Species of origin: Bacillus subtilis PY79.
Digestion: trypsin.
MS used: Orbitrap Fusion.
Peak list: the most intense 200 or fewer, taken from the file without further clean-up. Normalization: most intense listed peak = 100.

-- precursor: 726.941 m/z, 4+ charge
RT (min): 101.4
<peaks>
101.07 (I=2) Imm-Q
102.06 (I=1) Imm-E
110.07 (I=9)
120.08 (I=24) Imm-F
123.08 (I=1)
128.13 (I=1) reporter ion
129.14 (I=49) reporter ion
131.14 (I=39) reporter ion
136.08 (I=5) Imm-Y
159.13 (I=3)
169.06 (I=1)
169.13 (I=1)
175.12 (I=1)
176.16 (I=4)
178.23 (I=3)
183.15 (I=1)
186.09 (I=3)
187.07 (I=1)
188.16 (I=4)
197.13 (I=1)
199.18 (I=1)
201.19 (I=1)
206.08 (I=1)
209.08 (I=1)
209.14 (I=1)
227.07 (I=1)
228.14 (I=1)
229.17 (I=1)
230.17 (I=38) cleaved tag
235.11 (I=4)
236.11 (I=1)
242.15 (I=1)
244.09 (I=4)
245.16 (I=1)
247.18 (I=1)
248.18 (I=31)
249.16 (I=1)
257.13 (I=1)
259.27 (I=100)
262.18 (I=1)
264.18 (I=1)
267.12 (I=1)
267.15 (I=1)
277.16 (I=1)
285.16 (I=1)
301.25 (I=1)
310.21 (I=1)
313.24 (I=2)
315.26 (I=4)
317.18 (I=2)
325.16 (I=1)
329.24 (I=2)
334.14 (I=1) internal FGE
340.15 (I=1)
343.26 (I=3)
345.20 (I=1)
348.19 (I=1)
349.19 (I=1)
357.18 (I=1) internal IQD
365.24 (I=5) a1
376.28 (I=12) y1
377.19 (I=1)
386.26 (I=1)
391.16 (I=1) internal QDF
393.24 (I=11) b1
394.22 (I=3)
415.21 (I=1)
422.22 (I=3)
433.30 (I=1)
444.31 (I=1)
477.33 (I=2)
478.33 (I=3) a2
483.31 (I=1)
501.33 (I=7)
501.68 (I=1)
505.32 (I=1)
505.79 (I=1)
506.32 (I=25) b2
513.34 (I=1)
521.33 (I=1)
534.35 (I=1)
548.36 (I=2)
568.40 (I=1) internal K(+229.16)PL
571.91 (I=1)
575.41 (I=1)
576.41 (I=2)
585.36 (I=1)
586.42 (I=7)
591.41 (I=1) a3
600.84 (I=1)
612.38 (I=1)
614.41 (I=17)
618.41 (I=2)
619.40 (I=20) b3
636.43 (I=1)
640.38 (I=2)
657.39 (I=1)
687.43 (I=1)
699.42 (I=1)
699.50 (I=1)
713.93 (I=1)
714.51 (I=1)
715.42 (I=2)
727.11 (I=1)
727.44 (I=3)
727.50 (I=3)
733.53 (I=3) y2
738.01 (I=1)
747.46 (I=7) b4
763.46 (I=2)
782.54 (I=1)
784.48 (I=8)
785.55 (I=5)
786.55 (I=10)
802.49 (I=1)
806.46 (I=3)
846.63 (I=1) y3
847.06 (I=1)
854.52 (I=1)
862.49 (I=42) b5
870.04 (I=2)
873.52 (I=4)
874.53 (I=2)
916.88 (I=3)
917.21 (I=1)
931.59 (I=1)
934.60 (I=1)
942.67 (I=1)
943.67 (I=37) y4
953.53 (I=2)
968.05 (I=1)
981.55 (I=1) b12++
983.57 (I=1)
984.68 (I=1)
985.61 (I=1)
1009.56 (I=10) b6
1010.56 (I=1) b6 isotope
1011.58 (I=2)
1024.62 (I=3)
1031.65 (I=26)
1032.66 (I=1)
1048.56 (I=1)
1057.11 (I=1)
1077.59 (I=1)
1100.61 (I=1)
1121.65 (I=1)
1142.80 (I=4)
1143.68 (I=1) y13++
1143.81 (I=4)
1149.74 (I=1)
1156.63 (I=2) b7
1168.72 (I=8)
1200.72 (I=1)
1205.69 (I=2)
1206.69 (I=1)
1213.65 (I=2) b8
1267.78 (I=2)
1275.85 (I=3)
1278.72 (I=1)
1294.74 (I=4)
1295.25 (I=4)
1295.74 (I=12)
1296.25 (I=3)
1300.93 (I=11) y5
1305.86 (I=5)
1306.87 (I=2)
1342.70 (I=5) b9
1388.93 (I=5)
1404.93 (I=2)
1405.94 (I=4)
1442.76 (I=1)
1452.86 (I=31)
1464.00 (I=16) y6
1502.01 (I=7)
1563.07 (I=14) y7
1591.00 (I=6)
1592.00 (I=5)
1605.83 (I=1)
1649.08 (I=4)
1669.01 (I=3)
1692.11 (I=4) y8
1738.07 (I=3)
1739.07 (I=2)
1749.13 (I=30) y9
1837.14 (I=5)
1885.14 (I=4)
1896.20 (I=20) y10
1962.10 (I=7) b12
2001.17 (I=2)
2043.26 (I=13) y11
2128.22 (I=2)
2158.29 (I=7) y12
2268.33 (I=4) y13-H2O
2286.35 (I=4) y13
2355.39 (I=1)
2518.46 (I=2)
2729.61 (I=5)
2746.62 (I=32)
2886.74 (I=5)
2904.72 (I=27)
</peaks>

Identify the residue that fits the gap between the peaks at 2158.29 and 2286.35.
Peak-to-peak difference 128.06; matches glutamine (Q), residue mass 128.06.

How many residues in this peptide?
The peptide is 16 residues long.

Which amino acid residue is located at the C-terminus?
K, lysine.

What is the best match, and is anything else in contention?
(+229.16)-YLIQDFFGEVYK(+229.16)PLK(+229.16)K(+229.16) - 0.99

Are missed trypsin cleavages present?
1, C-terminal to K15.